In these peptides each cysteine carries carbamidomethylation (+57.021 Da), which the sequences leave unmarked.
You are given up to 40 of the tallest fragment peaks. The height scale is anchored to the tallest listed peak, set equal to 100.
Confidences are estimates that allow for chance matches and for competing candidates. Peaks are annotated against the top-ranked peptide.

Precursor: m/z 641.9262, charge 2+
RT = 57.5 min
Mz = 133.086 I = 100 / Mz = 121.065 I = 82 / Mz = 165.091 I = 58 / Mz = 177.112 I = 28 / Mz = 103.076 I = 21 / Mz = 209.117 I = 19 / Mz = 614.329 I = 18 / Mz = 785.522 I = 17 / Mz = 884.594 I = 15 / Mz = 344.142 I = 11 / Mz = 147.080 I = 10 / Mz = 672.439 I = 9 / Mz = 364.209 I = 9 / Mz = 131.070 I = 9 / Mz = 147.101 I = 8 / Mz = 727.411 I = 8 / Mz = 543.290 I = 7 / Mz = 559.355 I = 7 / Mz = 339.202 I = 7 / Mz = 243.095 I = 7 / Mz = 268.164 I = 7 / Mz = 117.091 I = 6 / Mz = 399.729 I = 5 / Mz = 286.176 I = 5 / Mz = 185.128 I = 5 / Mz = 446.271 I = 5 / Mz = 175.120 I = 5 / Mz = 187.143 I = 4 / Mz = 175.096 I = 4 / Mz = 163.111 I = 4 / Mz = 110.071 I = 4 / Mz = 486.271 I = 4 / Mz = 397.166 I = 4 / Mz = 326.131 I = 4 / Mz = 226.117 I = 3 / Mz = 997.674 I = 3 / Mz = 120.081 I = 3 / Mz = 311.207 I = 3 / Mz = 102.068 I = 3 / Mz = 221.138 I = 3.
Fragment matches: 175.120 y1; 185.128 b2; 268.164 b3-H2O; 286.176 b3; 446.271 y4; 559.355 y5; 672.439 y6; 785.522 y7; 884.594 y8; 997.674 y9
Best hit: LATIVILLSAIR - 90%
PTMs: none
Elemental formula: C60H111N15O15
Calculated monoisotopic mass: 1281.8384 Da
Precursor mass error: -0.4 ppm
Residues the ladder does not order: L1-A2, S9-I11

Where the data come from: The sample originates from Streptomyces coelicolor. Sample details: strain: M145; material: mycelium cells; medium: TSB with 50 mM glucose; time: log phase, 2 days. Digested with trypsin. Instrument: Q Exactive HF-X; fragmentation: HCD.